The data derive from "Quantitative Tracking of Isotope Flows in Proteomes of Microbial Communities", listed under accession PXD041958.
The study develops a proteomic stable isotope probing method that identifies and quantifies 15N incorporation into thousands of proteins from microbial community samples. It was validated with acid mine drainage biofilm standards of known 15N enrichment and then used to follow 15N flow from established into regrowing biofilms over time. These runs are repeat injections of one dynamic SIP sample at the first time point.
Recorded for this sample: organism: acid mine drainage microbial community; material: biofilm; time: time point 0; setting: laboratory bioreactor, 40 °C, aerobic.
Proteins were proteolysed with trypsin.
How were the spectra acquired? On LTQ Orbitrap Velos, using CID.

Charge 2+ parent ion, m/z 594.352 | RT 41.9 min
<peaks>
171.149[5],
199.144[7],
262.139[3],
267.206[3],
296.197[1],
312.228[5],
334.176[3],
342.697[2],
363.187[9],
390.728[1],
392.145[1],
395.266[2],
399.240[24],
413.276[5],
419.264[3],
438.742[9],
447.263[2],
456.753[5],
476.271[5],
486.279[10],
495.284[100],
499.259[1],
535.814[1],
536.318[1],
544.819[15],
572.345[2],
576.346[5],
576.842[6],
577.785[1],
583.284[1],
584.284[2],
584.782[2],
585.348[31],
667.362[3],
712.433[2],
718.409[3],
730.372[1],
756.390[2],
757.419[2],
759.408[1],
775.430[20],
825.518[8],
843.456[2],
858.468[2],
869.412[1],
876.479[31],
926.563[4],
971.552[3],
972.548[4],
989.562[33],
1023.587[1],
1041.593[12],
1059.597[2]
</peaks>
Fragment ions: 262.139: y2; 363.187: y3; 476.271: y4; 718.409: y6; 775.430: y7; 876.479: y8; 438.742: y8^2+; 989.562: y9; 495.284: y9^2+; 544.819: y10^2+; 199.144: b2; 312.228: b3; 413.276: b4; 712.433: b7; 825.518: b8; 926.563: b9; 1041.593: b10; 757.419: y7-H2O; 858.468: y8-H2O; 971.552: y9-H2O; 486.279: y9-H2O^2+; 535.814: y10-H2O^2+; 395.266: b4-H2O; 1023.587: b10-H2O; 171.149: a2; 585.348: precursor-H2O^2+; 536.318: y10-H2O^2+ isotope
Sequences that fit: {"VVLTGNKITDK": "99%"}
Modifications: none | Explained intensity: 80% | Bonds covered: 9 of 10 | Measured neutral mass: 1186.689 Da | Order not shown by the fragments: N6-K7